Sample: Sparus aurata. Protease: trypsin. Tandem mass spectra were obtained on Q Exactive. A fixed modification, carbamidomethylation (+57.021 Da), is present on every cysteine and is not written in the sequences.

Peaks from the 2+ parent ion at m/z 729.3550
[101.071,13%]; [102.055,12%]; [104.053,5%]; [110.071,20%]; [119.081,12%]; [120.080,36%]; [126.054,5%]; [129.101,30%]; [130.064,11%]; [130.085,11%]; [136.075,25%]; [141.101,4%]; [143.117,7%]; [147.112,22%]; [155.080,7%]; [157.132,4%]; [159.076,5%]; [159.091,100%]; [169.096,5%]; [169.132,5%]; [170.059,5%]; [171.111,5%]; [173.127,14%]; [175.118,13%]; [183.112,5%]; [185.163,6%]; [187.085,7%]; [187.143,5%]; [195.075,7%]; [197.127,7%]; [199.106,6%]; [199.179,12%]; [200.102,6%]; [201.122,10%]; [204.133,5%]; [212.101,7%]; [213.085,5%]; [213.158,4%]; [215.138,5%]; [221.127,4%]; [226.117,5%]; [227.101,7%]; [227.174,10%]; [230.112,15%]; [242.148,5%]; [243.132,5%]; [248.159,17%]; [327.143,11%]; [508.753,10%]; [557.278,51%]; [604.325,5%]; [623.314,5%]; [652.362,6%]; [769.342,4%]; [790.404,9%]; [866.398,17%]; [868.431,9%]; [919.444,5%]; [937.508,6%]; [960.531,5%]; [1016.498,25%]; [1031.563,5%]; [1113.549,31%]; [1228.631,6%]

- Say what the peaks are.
  147.112 y1 | 248.159 y2 | 604.325 y5 | 790.404 y6 | 919.444 y7 | 1016.498 y8 | 508.753 y8 2+ | 1113.549 y9 | 557.278 y9 2+ | 159.076 b2 | 129.101 y1-H2O | 130.085 y1-NH3 | 327.143 b3-H2O | 199.106 int PE-CO | 227.101 int PE | 242.148 int LQ | 623.314 int PPEWL | 769.342 int PEWLQD | 101.071 immonium Q | 102.055 immonium E | 159.091 immonium W

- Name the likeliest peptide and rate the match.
  ASWPPEWLQDTK
Chance of being right: 0.99

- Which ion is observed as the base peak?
  For m/z 159.091, the assignment is immonium W: the immonium ion of tryptophan.

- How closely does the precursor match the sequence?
  The error is -2.2 ppm relative to the theoretical m/z of 729.3566.

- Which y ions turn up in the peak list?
  y1, y2, y5, y6, y7, y8 and y9.

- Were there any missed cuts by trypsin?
  None.